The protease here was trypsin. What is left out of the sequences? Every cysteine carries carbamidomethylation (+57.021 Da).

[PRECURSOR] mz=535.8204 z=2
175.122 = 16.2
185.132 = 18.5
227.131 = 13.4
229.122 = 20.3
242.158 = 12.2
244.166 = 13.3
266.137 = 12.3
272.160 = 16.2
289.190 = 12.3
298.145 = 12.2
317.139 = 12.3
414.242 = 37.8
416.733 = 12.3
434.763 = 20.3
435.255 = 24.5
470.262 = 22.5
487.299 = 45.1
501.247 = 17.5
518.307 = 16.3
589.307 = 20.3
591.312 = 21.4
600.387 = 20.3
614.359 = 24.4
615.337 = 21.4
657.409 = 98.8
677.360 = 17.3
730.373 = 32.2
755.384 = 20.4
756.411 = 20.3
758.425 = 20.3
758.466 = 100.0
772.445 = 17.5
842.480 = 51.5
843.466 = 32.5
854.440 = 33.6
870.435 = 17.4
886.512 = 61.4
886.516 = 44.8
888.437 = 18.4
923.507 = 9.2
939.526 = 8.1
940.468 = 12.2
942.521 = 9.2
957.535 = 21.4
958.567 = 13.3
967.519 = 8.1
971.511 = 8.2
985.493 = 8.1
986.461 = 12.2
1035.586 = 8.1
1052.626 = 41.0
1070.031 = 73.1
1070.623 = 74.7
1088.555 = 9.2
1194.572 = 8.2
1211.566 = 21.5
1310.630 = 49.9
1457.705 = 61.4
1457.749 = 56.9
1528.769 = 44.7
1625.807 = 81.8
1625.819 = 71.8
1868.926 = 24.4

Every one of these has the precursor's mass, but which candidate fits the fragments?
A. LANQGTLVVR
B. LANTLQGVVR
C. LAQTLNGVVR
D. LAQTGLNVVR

D

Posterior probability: 99%
Matched peaks:
- 758.466: y7
- 657.409: y6
- 886.512: y8
- 487.299: y4
- 414.242: b4
- 435.255: y8-NH3^2+
- 957.535: y9
- 434.763: y8-H2O^2+
- 600.387: y5
- 185.132: b2
- 175.122: y1
- 272.160: int TGL
- 939.526: y9-H2O